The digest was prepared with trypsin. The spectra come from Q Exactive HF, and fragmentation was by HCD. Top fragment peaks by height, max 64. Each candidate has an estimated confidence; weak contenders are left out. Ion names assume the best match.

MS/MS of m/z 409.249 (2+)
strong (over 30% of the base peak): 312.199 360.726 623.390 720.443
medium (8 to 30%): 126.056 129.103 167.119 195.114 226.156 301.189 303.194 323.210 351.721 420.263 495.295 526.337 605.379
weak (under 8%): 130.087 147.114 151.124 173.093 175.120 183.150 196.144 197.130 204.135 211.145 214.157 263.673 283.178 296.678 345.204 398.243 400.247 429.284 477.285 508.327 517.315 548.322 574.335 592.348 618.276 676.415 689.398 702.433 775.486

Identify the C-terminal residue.
The residue is lysine (K).

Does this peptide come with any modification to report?
No modification to report.

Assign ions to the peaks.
[(147.114, "y1 +K"), (204.135, "y2 +G"), (301.189, "y3 +P"), (429.284, "y4 +K"), (526.337, "y5 +P"), (263.673, "y5(2+)"), (623.390, "y6 +P"), (312.199, "y6(2+)"), (720.443, "y7 +P"), (360.726, "y7(2+)"), (195.114, "b2 +PP"), (517.315, "b5 +PPK"), (129.103, "y1-H2O"), (130.087, "y1-NH3"), (283.178, "y3-H2O"), (167.119, "a2"), (400.247, "precursor-H2O(2+)"), (226.156, "PK internal"), (323.210, "PPK internal"), (420.263, "PPPK internal"), (477.285, "PPKPG internal"), (574.335, "PPPKPG internal")]

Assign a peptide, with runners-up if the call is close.
  PPPPKPGK (99%)

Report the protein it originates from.
V-set and transmembrane domain-containing protein 2-like protein (VSTM2L, Q96N03), residues 183 to 190.

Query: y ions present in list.
y1, y2, y3, y4, y5, y6 and y7.

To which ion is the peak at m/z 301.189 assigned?
m/z 301.189 represents y3, namely the last 3 residues (PGK), charge 1+.

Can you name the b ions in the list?
b2 and b5.